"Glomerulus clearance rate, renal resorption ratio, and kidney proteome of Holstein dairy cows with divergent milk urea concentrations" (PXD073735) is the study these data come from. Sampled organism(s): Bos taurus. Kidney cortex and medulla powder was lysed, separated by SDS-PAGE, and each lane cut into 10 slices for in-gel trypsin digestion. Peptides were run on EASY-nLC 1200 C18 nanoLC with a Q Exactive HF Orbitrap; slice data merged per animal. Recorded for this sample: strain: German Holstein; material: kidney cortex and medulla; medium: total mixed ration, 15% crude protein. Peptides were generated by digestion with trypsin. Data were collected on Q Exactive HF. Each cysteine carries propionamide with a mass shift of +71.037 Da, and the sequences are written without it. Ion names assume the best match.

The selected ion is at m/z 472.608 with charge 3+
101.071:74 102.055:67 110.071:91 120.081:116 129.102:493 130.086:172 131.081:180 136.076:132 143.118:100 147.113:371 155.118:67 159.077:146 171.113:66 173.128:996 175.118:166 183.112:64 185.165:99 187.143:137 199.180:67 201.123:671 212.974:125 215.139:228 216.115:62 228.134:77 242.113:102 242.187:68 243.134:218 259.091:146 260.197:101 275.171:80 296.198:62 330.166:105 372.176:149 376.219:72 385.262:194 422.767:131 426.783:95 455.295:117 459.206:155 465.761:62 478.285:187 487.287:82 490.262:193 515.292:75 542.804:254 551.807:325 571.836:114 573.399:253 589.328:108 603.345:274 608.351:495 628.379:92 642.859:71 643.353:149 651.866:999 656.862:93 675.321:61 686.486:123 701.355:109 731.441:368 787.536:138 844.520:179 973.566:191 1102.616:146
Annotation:
  101.071 immonium Q
  102.055 immonium E
  129.102 y1-H2O
  130.086 y1-NH3
  147.113 y1
  173.128 a2
  183.112 b2-H2O
  201.123 b2
  215.139 int. LE-CO
  228.134 int. LN
  242.187 int. IK
  243.134 int. LE
  259.091 int. EE
  275.171 y2
  296.198 b3-H2O
  330.166 int. SLE
  372.176 int. LEE
  376.219 y3
  422.767 y7^2
  459.206 int. SLEE
  478.285 y8-H2O^2
  487.287 y8^2
  490.262 y4
  542.804 y9-H2O^2
  551.807 y9^2
  603.345 y5
  608.351 y10^2
  642.859 y11-H2O^2
  643.353 y11-NH3^2
  651.866 y11^2
  731.441 y6
  844.520 y7
  973.566 y8
  1102.616 y9
Call: LSLEEIKLNTQK [near certain]
Modified residues: none
Calculated mass: 1414.8031 Da
Cleavages seen: 11 of 11
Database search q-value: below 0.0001
Measured neutral mass: 1414.802 Da
Stretches of unproven order: none